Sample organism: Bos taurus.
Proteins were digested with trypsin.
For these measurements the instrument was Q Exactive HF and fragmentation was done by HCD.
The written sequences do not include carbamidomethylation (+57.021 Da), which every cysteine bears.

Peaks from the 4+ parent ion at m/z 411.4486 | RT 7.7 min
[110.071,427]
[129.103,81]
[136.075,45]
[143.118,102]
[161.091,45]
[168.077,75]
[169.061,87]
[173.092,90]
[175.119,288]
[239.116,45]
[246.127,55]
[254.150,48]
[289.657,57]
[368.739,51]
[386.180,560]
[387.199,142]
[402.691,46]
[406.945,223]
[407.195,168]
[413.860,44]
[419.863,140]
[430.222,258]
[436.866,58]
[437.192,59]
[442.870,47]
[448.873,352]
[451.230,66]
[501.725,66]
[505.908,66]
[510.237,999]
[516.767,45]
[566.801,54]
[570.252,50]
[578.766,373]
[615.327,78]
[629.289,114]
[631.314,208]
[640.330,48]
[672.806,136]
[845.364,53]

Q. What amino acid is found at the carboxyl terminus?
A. R, arginine.

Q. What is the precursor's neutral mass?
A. Computed: 1641.765 Da. Method: (m/z − 1.00728) × 4.

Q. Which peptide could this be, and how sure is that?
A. QGLSTHCSQTRPDR
Estimated probability: 0.99
Alternatives: none close

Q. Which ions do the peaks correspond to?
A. immonium H 110.071; b2-H2O 168.077; b2-NH3 169.061; y1 175.119; int TH 239.116; y9³⁺ 386.180; y3 387.199; precursor-H2O⁴⁺ 406.945; precursor-NH3⁴⁺ 407.195; y10³⁺ 419.863; y7²⁺ 430.222; y11³⁺ 448.873; y8-NH3²⁺ 501.725; y8²⁺ 510.237; y9-NH3²⁺ 570.252; y9²⁺ 578.766; y10²⁺ 629.289; y11²⁺ 672.806

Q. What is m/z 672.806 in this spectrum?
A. The signal at m/z 672.806 corresponds to y11²⁺, namely the last 11 residues (STHCSQTRPDR), charge 2+.

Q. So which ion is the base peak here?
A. Peak at m/z 510.237, assigned y8²⁺: the last 8 residues (CSQTRPDR), charge 2+.